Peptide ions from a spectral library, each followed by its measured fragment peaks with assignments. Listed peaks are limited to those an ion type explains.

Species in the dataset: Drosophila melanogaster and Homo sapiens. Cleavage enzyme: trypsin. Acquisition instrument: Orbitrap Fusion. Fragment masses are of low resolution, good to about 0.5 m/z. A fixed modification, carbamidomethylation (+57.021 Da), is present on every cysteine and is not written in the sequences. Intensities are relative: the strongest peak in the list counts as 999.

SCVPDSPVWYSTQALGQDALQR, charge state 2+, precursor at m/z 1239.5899
175.0  309 y1; 248.0  712 b2; 303.2  220 y2; 347.1  316 b3; 470.1  182 y4-NH3;
487.2  297 y4; 602.1  259 y5; 618.2  179 a6; 629.1  193 b6-NH3; 646.2  280 b6;
730.2  310 y6; 787.3  999 y7; 788.3  304 y7 isotope; 842.2  310 b8; 900.4  360 y8;
916.8  340 y16^2; 971.3  332 y9; 1028.3  189 b9; 1066.5  885 y19^2; 1099.5  306 y10;
1200.4  218 y11; 1287.6  460 y12
Estimated probability: 0.99

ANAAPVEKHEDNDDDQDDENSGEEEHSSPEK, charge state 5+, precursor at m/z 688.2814
129.0  285 y1-H2O or b3^2; 169.0  450 b2-NH3; 186.0  999 b2; 257.1  999 b3; 328.1  331 b4;
373.2  519 y3; 460.1  302 y4; 547.2  375 y5; 564.8  647 y10^2; 608.3  842 y11^2;
639.3  257 b12^2; 665.4  711 y12^2; 684.2  450 y6; 721.4  372 y19^3; 729.8  424 y13^2;
753.9  247 b14^2; 787.5  349 y14^2; 811.4  793 b15^2; 813.4  296 y7; 844.7  468 y15^2;
942.3  230 y8; 990.5  305 b18^2
Estimated probability: 0.99

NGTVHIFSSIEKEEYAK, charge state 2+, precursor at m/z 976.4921
129.1  256 y1-H2O; 147.1  206 y1; 218.1  140 y2; 255.1  402 b3-H2O; 273.1  193 b3;
354.1  233 b4-H2O; 381.2  328 y3; 481.1  219 a5; 491.3  187 b5-H2O; 492.1  233 b5-NH3 or y4-H2O;
509.2  893 b5; 594.2  157 a6; 605.2  148 b6-NH3; 622.2  700 b6; 623.2  323 b6 isotope;
639.2  148 y5; 767.2  160 y6; 769.3  189 b7; 791.1  659 y13^2; 840.5  209 y14^2;
856.3  181 b8; 903.7  229 b16^2; 919.5  145 y16^2; 967.6  664 parent-H2O^2; 968.5  999 parent-NH3^2;
1183.5  194 y10; 1184.5  138 y10 isotope; 1185.5  140 b11; 1330.6  153 y11
Estimated probability: 0.99

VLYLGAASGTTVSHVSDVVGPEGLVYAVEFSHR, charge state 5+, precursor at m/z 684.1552
120.1  333 imm F; 136.1  997 imm Y; 175.1  273 y1; 185.1  687 a2; 213.2  999 b2;
376.2  437 b3; 399.1  295 y3; 546.2  488 y4 or b5; 617.3  350 b6; 639.4  304 y11^2;
675.2  712 y5; 688.4  264 b7; 752.2  280 y13^2; 774.4  445 y6; 781.0  925 y14^2;
830.4  545 b17^2 or y15^2; 845.3  749 y7; 846.3  379 y7 isotope; 1008.4  997 y8; 1009.4  740 y8 isotope;
1107.4  327 y9; 1108.4  272 y9 isotope
Estimated probability: 0.99

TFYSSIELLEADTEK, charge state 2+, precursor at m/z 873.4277
120.2  88 imm F; 136.1  321 imm Y; 147.1  50 y1; 221.1  999 a2; 249.1  552 b2;
377.2  134 y3; 412.2  119 b3; 481.1  56 b4-H2O; 492.2  151 y4; 563.2  263 y5;
568.2  70 b5-H2O; 674.2  51 y6-H2O; 692.2  300 y6; 693.2  101 y6 isotope; 805.3  309 y7;
806.3  93 y7 isotope; 918.4  268 y8; 919.3  92 y8 isotope; 1029.4  68 y9-H2O; 1047.4  456 y9;
1048.4  172 y9 isotope; 1160.5  154 y10; 1161.4  70 y10 isotope; 1247.5  121 y11; 1248.5  65 y11 isotope;
1334.6  102 y12; 1335.5  53 y12 isotope; 1497.6  49 y13
Estimated probability: 0.99

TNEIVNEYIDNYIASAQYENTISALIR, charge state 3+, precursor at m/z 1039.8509
136.0  869 imm Y; 175.0  526 y1; 216.0  325 b2; 288.2  389 y2; 345.1  999 b3;
401.1  354 y3; 444.2  422 y8^2; 458.1  377 b4; 557.2  375 b5; 559.2  627 y5;
773.5  596 y7; 887.3  493 y8; 963.3  325 b8; 1016.4  698 y9; 1017.3  412 y9 isotope;
1179.5  513 y10
Estimated probability: 0.99